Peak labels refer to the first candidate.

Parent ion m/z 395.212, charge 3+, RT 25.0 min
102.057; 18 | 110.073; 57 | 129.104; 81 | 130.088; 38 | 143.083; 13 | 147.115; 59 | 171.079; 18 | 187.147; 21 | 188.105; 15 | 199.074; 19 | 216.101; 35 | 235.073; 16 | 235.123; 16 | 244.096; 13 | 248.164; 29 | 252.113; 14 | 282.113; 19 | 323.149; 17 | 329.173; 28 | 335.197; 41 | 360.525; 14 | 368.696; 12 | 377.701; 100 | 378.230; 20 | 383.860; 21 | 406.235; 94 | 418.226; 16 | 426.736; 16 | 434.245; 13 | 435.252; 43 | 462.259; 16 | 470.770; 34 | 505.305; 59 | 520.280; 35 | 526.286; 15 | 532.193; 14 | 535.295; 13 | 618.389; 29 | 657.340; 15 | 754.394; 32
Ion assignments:
Imm-E	102.057
Imm-H	110.073
y(1)-H2O	129.104
y(1)-NH3	130.088
y(1)	147.115
a(2)	216.101
b(2)	244.096
y(2)	248.164
int. NH	252.113
int. ANH	323.149
y(3)	335.197
y(7)++	378.230
y(4)	406.235
y(8)-NH3++	426.736
y(8)++	435.252
y(9)-NH3++	462.259
y(9)++	470.770
y(5)	505.305
y(10)-H2O++	526.286
y(10)++	535.295
y(6)	618.389
Sequence: NEANHIVASTK
ID confidence: 99%
Modifications: none; Theoretical neutral mass: 1182.5993 Da; Intensity explained: 63%; Backbone bonds with an ion: 10 of 10; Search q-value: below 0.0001; Stretches of unproven order: none

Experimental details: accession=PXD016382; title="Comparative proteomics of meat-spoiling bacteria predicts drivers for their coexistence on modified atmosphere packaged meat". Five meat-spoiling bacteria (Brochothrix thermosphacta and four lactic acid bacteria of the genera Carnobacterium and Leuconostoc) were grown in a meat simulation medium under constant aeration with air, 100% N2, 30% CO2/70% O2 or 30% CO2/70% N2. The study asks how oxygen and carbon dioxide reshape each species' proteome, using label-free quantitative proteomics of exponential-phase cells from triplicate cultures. The sample: material: bacterial cells; medium: meat simulation medium; time: exponential growth phase. The protein sample was treated with trypsin for digestion. Acquisition: HCD on Q Exactive HF-X.